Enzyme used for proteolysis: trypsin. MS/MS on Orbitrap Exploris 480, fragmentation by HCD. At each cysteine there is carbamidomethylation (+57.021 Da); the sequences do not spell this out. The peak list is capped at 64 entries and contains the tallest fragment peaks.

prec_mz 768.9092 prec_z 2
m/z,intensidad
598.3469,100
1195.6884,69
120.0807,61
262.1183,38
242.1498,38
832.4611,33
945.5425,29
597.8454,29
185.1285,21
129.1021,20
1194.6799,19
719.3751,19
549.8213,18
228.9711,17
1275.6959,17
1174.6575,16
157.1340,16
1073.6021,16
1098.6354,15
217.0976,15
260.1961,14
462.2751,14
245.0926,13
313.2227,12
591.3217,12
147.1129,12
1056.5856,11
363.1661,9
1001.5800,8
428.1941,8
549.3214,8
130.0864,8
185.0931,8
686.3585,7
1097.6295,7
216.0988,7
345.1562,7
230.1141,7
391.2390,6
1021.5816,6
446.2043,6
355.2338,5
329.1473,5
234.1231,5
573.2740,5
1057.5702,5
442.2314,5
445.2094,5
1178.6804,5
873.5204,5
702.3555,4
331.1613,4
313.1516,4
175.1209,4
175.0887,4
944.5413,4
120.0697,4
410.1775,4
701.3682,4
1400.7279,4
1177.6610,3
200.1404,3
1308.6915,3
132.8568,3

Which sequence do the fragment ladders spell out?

The neutral mass is 1535.804 Da for the 2+ precursor at m/z 768.9092.

We read the y series from the C-terminus, starting from water plus a proton (19.018):
y1 147.1129: +128.0951 = K
y2 260.1961: +113.0832 = L/I
y3 391.2390: +131.0429 = M
y4 462.2751: +71.0361 = A
y5 591.3217: +129.0466 = E
y6 719.3751: +128.0534 = Q
y7 832.4611: +113.0860 = L/I
y8 945.5425: +113.0814 = L/I
y9 1073.6021: +128.0596 = Q
y10 1174.6575: +101.0554 = T
y11 1275.6959: +101.0384 = T
Gap between the last y ion and the whole peptide (MH+): 261.12 = a gap consistent with F + N

b ladder as read from the N-terminus, with a proton (1.007) as the base:
b2 262.1183: +261.1110 = a gap consistent with F + N
b3 363.1661: +101.0478 = T

That gives [261.1110]TTQLLQEAMLK; these steps do not settle the rest. L stands for leucine or isoleucine, which have the same mass.

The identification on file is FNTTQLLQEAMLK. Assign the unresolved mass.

Gap 261.1110 -> FN (261.111)
The peptide's calculated mass is 1535.802 Da.

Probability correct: 99%
Marked peaks: 147.1129 is y1, 260.1961 is y2, 391.2390 is y3, 462.2751 is y4, 591.3217 is y5, 719.3751 is y6, 832.4611 is y7, 945.5425 is y8, 1073.6021 is y9, 1174.6575 is y10, 1275.6959 is y11, 262.1183 is b2, 363.1661 is b3, 129.1021 is y1-H2O, 130.0864 is y1-NH3, 701.3682 is y6-H2O, 702.3555 is y6-NH3, 245.0926 is b2-NH3, 345.1562 is b3-H2O, 446.2043 is b4-H2O, 234.1231 is a2, 216.0988 is internal-NT, 230.1141 is internal-TQ, 242.1498 is internal-QL, 313.1516 is internal-TTQ-H2O, 329.1473 is internal-QEA, 331.1613 is internal-TTQ, 355.2338 is internal-QLL, 442.2314 is internal-LQEA, 445.2094 is internal-EAML, 120.0807 is immonium F